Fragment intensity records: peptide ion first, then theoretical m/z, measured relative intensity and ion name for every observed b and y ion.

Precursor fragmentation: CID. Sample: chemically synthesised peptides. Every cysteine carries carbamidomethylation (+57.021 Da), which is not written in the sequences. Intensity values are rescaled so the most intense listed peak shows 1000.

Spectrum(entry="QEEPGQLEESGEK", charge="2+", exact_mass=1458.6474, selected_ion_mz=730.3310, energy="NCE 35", mass_to_charge=[258.108, 333.177, 387.151, 420.209, 537.259, 541.225, 549.251, 601.780, 666.302, 669.284, 678.294, 782.368, 791.378, 911.411, 919.437, 976.458, 1040.453, 1073.511, 1184.507, 1202.554, 1313.549], i=[50, 20, 120, 80, 1000, 20, 120, 110, 30, 30, 200, 20, 340, 30, 20, 40, 10, 570, 20, 120, 20], ion=["b2", "y3", "b3", "y4", "y10 2+", "b5", "y5", "y11 2+", "y12 2+", "b6", "y6", "b7", "y7", "b8", "y8", "y9", "b9", "y10", "b11", "y11", "b12"])

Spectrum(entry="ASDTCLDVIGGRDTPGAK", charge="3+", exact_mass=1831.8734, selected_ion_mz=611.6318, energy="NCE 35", mass_to_charge=[237.140, 274.103, 275.171, 372.224, 372.704, 375.151, 401.214, 429.725, 473.272, 486.267, 535.182, 535.801, 588.299, 593.315, 623.298, 648.266, 649.857, 680.812, 729.872, 731.336, 763.293, 779.862, 780.396, 801.421, 808.373, 837.909, 843.891, 862.361, 881.425, 975.445], i=[10, 30, 10, 30, 30, 70, 70, 120, 40, 90, 170, 110, 120, 780, 20, 60, 210, 30, 630, 20, 60, 40, 580, 40, 30, 1000, 30, 20, 160, 20], ion=["y5 2+", "b3", "y3", "y4", "y7 2+", "b4", "y8 2+", "y9 2+", "y5", "y10 2+", "b5", "y11 2+", "y6", "y12 2+", "b12 2+", "b6", "y13 2+", "b13 2+", "y14 2+", "b14 2+", "b7", "b15 2+", "y15 2+", "y8", "b16 2+", "y16 2+", "b17 2+", "b8", "y17 2+", "b9"])

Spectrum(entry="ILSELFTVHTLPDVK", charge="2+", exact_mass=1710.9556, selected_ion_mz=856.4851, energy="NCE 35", mass_to_charge=[246.181, 314.207, 361.208, 443.250, 454.764, 458.261, 505.287, 520.792, 556.334, 571.345, 578.822, 627.858, 635.364, 672.393, 676.385, 699.885, 703.403, 733.898, 743.401, 783.432, 799.943, 804.450, 809.452, 903.519, 908.520, 1009.568, 1040.578, 1141.625, 1156.636, 1254.709, 1269.720, 1351.762, 1466.789, 1485.795, 1565.857], i=[89, 89, 36, 107, 36, 500, 54, 36, 54, 161, 54, 89, 125, 250, 36, 196, 143, 89, 518, 161, 196, 89, 607, 54, 214, 357, 161, 161, 1000, 500, 393, 18, 375, 54, 107], ion=["y2", "b3", "y3", "b4", "y8 2+", "y4", "y9 2+", "b9 2+", "b5", "y5", "y10 2+", "b11 2+", "y11 2+", "y6", "b12 2+", "y12 2+", "b6", "b13 2+", "y13 2+", "b14 2+", "y14 2+", "b7", "y7", "b8", "y8", "y9", "b9", "b10", "y10", "b11", "y11", "b12", "b13", "y13", "b14"])

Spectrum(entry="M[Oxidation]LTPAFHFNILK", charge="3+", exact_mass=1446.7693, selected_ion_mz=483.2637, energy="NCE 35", mass_to_charge=[147.113, 260.197, 261.127, 362.174, 386.229, 407.699, 459.763, 495.282, 538.255, 543.808, 594.797, 634.392, 651.339, 771.451, 918.520], i=[10, 10, 170, 50, 60, 20, 60, 40, 10, 380, 1000, 100, 70, 20, 20], ion=["y1", "y2", "b2", "b3", "y6 2+", "b7 2+", "y7 2+", "y8 2+", "b9 2+", "y9 2+", "b10 2+", "y5", "b11 2+", "y6", "y7"])

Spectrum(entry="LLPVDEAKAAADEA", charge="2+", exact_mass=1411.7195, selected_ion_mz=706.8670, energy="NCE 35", mass_to_charge=[227.175, 334.124, 405.162, 547.236, 593.783, 597.822, 650.325, 662.343, 667.366, 675.331, 738.403, 746.368, 866.498, 875.411, 937.535, 990.437, 1008.572, 1079.609, 1186.559, 1194.636], i=[10, 10, 20, 10, 1000, 10, 20, 120, 20, 40, 20, 20, 10, 20, 20, 30, 70, 40, 80, 20], ion=["b2", "y3", "y4", "y6", "y12 2+", "b12 2+", "y13 2+", "b13 2+", "b6", "y7", "b7", "y8", "b8", "y9", "b9", "y10", "b10", "b11", "y12", "b12"])

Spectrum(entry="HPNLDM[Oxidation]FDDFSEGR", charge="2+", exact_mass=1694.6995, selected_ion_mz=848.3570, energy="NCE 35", mass_to_charge=[448.215, 462.246, 560.224, 577.273, 595.283, 674.280, 710.310, 731.301, 732.790, 779.828, 825.337, 972.406, 986.404, 1101.431, 1119.441, 1234.468, 1347.552, 1461.595, 1464.574, 1558.648], i=[13, 13, 13, 38, 244, 13, 192, 38, 13, 1000, 26, 38, 64, 90, 154, 51, 141, 410, 38, 26], ion=["y4", "b4", "y9 2+", "b5", "y5", "y11 2+", "y6", "y12 2+", "b12 2+", "y13 2+", "y7", "y8", "b8", "b9", "y9", "y10", "y11", "y12", "b12", "y13"])

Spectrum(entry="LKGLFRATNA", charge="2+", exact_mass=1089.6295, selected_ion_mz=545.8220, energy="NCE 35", mass_to_charge=[204.098, 242.186, 299.208, 412.292, 444.277, 489.280, 501.298, 532.284, 559.360, 679.352, 715.461, 786.498, 792.436, 849.458, 887.546], i=[10, 100, 60, 30, 20, 330, 210, 40, 10, 210, 30, 30, 70, 1000, 50], ion=["y2", "b2", "b3", "b4", "b8 2+", "y9 2+", "b9 2+", "y5", "b5", "y6", "b6", "b7", "y7", "y8", "b8"])

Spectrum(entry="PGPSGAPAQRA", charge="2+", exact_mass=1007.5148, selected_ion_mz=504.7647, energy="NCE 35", mass_to_charge=[155.081, 246.156, 271.656, 339.166, 374.215, 396.188, 427.728, 445.252, 456.238, 460.241, 467.225, 542.305, 613.342, 670.363, 757.395, 763.373, 854.448, 911.469], i=[20, 20, 10, 50, 20, 30, 1000, 10, 190, 90, 250, 770, 110, 250, 100, 10, 110, 100], ion=["b2", "y2", "y5 2+", "b4", "y3", "b5", "y9 2+", "y4", "y10 2+", "b10 2+", "b6", "y5", "y6", "y7", "y8", "b9", "y9", "y10"])

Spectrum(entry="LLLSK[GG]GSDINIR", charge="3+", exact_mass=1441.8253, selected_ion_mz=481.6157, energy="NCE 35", mass_to_charge=[227.175, 340.259, 387.709, 402.246, 464.759, 508.778, 515.330, 521.301, 552.294, 608.836, 630.357, 665.378, 774.410], i=[140, 20, 10, 40, 20, 40, 30, 10, 150, 1000, 30, 70, 20], ion=["b2", "b3", "y7 2+", "y3", "b8 2+", "y8 2+", "y4", "b9 2+", "y9 2+", "y10 2+", "y5", "y11 2+", "y7"])

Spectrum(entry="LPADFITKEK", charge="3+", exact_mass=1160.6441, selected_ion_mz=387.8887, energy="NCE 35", mass_to_charge=[211.144, 397.208, 476.261, 505.298, 508.277, 524.787, 544.277], i=[20, 20, 190, 60, 10, 1000, 30], ion=["b2", "b4", "y8 2+", "y4", "b9 2+", "y9 2+", "b5"])

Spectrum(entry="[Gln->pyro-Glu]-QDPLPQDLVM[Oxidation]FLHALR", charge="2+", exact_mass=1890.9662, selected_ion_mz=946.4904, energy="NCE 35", mass_to_charge=[288.203, 324.119, 359.240, 437.203, 496.299, 609.383, 662.314, 728.392, 756.452, 777.341, 784.935, 802.893, 833.461, 890.425, 903.487, 989.494, 1002.555, 1115.639, 1136.529, 1230.666, 1283.598, 1358.725, 1455.778, 1533.741, 1604.778, 1717.862], i=[20, 70, 90, 30, 260, 120, 20, 740, 170, 110, 30, 50, 1000, 60, 250, 60, 180, 210, 30, 140, 20, 30, 120, 60, 30, 40], ion=["y2", "b3", "y3", "b4", "y4", "y5", "b6", "y12 2+", "y6", "b7", "y13 2+", "b14 2+", "y14 2+", "b8", "y7", "b9", "y8", "y9", "b10", "y10", "b11", "y11", "y12", "b13", "b14", "b15"])